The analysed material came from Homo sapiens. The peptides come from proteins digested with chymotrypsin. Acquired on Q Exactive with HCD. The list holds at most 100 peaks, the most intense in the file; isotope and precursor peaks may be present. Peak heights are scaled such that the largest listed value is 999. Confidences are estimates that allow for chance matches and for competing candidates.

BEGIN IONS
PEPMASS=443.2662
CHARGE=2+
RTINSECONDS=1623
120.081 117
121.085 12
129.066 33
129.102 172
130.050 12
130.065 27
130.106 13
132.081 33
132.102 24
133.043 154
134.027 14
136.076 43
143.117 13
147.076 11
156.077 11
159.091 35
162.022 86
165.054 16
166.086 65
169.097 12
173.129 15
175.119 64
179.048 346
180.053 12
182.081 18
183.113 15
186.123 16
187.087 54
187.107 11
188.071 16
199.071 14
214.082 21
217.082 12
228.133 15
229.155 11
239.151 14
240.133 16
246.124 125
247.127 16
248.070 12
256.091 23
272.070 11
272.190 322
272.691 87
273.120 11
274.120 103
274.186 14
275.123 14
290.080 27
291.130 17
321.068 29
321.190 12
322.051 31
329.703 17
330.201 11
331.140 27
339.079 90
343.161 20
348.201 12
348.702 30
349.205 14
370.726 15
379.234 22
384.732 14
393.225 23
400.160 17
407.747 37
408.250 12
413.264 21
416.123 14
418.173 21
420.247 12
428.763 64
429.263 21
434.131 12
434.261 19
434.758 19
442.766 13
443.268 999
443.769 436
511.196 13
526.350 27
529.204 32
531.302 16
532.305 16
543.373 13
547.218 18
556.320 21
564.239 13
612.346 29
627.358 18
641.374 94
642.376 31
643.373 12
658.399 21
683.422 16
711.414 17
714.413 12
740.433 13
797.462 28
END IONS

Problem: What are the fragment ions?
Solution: 175.119 (y1) | 274.186 (y2) | 543.373 (y4) | 272.190 (y4^2+) | 658.399 (y5) | 329.703 (y5^2+) | 379.234 (y6^2+) | 407.747 (y7^2+) | 129.066 (b2) | 228.133 (b3) | 343.161 (b4) | 612.346 (b6) | 711.414 (b7) | 413.264 (y3-NH3) | 526.350 (y4-NH3) | 641.374 (y5-NH3) | 321.190 (y5-NH3^2+) | 370.726 (y6-NH3^2+) | 797.462 (y7-NH3) | 683.422 (a7) | 434.261 (precursor-H2O^2+) | 443.268 (precursor^2+) | 272.691 (y4^2+ M+1) | 408.250 (y7^2+ M+1) | 443.769 (precursor^2+ M+1) | 642.376 (y5-NH3 M+1) | 643.373 (y5-NH3 M+2)

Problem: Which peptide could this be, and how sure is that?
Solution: AGVDIRVR [99%]

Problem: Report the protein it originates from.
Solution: Small ribosomal subunit protein uS9 (RPS16, P62249), residues 64 to 71.

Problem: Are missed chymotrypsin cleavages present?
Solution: It has none.